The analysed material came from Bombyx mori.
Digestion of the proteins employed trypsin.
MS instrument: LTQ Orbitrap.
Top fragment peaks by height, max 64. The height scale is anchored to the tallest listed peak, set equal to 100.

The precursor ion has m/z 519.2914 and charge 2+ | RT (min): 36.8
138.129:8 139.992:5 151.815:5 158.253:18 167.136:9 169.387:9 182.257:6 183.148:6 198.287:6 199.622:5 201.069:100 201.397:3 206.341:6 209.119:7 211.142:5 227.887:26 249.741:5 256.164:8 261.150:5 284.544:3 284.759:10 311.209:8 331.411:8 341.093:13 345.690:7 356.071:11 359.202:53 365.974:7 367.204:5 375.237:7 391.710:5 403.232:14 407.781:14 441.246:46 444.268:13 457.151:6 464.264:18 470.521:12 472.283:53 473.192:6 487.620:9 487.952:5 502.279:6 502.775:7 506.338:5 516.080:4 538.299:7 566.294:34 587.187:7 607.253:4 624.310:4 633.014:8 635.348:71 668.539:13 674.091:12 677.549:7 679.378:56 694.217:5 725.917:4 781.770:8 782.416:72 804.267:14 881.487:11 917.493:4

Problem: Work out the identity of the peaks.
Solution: 183.15 [internal-LP-CO], 211.14 [internal-LP], 256.16 [b3], 359.20 [y3], 375.24 [a4], 391.71 [y6²⁺], 403.23 [b4], 441.25 [y7²⁺], 472.28 [y4], 538.30 [a5], 566.29 [b5], 635.35 [y5], 679.38 [b6], 782.42 [y6], 881.49 [y7]

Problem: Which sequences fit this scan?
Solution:
* GVVFYLPSR [98%]

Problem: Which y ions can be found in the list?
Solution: y3, y4, y5, y6 and y7.

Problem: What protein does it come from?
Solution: Apolipophorins (A0A8R2AHC4), residues 2145 to 2153; it is shared, with other genes numbering 2.

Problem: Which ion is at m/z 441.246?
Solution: The peak at m/z 441.246 is the ion y7²⁺, which here means the last 7 residues (VFYLPSR), charge 2+.